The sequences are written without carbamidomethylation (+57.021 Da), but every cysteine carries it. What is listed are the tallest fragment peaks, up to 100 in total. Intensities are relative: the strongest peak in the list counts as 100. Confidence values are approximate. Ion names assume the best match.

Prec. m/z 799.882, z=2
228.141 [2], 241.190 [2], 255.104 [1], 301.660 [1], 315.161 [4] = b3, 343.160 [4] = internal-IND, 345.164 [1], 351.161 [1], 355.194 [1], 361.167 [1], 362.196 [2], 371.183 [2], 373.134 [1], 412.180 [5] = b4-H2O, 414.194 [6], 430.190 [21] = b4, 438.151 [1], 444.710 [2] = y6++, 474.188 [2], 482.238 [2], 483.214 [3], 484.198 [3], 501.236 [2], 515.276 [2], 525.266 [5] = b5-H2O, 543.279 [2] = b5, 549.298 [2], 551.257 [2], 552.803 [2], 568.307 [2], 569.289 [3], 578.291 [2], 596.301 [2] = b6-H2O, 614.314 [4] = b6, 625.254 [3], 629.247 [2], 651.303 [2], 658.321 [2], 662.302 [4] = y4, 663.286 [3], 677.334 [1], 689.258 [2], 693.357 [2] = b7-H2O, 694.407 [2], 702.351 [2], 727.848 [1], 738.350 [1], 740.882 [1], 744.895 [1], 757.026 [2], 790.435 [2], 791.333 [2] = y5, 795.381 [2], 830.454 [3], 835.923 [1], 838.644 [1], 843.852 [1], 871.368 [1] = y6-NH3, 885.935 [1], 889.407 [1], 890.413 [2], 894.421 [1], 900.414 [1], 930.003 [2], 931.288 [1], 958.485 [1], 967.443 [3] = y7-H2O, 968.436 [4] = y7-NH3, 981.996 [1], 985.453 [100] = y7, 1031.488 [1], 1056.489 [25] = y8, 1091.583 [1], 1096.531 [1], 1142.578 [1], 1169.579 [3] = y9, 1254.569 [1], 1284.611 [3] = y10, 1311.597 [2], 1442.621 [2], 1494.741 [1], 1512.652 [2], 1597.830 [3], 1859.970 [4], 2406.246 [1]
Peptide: SINDLAPPEWDWR - 0.99
Modifications: none
Chemical formula: C73H103N19O22
Monoisotopic mass: 1597.7525 Da
Share of listed intensity explained: 62%
Bond coverage: 7 of 12
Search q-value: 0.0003
Protein: Cathepsin F (Ctsf, Q9R013)
Position in protein: 244-256
Organism: Mus musculus
Neutral mass: 1597.749 Da

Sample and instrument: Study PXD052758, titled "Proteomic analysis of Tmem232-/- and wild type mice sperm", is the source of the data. Taxon: Mus musculus. Sample conditions: material: sperm from caudal epididymis; time: 8 weeks old; multiplexed genotypes: Tmem232 knockout and wild type. Peptides were produced with trypsin as the protease. The data come from timsTOF Pro. The peak lists were processed by MaxQuant, which moves fragments of known charge to their 1+ m/z.